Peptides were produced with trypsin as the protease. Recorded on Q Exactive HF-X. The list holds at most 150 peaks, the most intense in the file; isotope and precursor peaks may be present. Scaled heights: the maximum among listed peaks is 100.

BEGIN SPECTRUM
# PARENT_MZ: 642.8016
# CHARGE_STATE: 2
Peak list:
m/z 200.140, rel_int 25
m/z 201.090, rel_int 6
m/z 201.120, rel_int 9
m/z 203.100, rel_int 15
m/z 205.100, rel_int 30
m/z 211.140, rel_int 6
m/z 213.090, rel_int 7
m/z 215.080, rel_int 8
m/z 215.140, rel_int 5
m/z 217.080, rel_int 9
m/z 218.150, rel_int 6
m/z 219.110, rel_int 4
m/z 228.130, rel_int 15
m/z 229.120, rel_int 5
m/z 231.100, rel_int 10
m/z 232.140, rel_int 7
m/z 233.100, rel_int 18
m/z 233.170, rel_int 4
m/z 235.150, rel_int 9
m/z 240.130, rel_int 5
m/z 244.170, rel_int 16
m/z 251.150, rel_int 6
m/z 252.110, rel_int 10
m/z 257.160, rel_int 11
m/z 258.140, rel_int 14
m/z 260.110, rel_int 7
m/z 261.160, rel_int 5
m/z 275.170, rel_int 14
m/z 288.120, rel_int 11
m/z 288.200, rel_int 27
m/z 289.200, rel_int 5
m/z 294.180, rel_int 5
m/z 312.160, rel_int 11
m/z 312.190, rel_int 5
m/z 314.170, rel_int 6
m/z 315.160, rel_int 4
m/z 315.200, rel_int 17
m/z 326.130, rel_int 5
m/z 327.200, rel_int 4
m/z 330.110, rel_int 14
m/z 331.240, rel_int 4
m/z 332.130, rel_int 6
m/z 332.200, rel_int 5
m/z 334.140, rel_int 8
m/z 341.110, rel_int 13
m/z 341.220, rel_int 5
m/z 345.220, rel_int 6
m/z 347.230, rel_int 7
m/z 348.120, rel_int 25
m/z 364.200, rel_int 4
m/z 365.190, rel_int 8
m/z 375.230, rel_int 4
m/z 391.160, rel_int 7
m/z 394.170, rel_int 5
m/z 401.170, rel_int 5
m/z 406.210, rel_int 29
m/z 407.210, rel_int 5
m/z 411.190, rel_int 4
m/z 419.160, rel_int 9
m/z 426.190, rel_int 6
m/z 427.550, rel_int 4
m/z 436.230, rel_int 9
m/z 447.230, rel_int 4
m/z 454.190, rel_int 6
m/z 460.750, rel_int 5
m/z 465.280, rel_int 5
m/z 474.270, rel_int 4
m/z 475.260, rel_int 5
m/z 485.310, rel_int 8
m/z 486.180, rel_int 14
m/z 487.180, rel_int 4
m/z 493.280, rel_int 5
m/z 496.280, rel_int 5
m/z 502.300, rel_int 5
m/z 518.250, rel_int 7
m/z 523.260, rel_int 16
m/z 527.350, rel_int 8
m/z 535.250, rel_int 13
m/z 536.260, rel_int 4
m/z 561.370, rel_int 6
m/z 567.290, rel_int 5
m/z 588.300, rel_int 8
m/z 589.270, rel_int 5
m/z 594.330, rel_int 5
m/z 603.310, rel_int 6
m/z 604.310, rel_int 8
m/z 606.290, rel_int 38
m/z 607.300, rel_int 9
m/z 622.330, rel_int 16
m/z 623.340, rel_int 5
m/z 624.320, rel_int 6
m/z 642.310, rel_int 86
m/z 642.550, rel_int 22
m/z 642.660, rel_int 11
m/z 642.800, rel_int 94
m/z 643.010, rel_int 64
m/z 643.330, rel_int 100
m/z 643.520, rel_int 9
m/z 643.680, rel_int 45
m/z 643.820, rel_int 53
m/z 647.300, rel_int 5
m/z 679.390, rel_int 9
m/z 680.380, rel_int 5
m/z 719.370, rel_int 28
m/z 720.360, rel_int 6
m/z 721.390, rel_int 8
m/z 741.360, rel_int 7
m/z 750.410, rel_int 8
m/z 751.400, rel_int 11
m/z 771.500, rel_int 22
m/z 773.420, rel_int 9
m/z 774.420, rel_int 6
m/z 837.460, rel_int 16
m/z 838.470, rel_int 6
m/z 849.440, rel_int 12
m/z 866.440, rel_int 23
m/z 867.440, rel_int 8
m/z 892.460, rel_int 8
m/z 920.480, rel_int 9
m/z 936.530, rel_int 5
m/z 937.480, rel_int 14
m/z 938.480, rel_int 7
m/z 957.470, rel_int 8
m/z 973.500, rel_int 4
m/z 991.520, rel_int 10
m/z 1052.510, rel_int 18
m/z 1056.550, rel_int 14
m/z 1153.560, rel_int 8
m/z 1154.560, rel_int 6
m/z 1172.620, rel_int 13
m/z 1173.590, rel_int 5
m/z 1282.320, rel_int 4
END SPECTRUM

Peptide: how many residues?
Residue count: 11.

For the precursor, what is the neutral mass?
Using (m/z − 1.00728) × 2, the mass is 1283.589 Da.

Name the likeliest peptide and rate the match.
MTDAFLAEMQK 0.99

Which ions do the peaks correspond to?
- a2, 205.100
- b2-18, 215.080
- b2, 233.100
- y2-18, 257.160
- y2-17, 258.140
- y2, 275.170
- int. TDA, 288.120
- int. LAE, 314.170
- b3-18, 330.110
- int. DAF, 334.140
- b3, 348.120
- a4, 391.160
- y3, 406.210
- y3 M+1, 407.210
- b4, 419.160
- y9-17^2, 518.250
- y4, 535.250
- y5-17, 589.270
- y5, 606.290
- prec^2, 642.800
- y6, 719.370
- y7, 866.440
- y7 M+1, 867.440
- y8, 937.480
- y8 M+1, 938.480
- y9, 1052.510
- y10, 1153.560
- y10 M+1, 1154.560